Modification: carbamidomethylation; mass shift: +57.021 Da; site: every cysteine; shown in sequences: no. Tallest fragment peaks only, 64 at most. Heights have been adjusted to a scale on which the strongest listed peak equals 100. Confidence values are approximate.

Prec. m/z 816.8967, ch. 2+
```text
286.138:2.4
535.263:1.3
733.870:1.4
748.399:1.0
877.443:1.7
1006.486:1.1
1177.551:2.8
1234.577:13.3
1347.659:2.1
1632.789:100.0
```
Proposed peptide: EGVIGGNEETTTGVNR
Certainty: fairly confident, 90%
Mods: none
Monoisotopic mass: 1631.7751 Da
Precursor error: +2.3 ppm
Intensity explained: 98%
Bond coverage: 6 of 15
From protein: Adenosylhomocysteinase (ahcY, A0A1N5SY94)
Organism: Cuniculiplasma divulgatum
Precursor neutral mass: 1631.779 Da
Residues the ladder does not order: E1-V3, G6-N7, T10-R16
Marked peaks: 286.138 b3 | 748.399 y7 | 877.443 y8 | 1006.486 y9 | 1177.551 y11 | 1234.577 y12 | 1347.659 y13 | 1632.789 prec

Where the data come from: The material is from Cuniculiplasma divulgatum. Sample details: strain: S5 (JCM 30642T); material: cells; medium: modified DSMZ medium 88. The enzyme used for digestion was trypsin.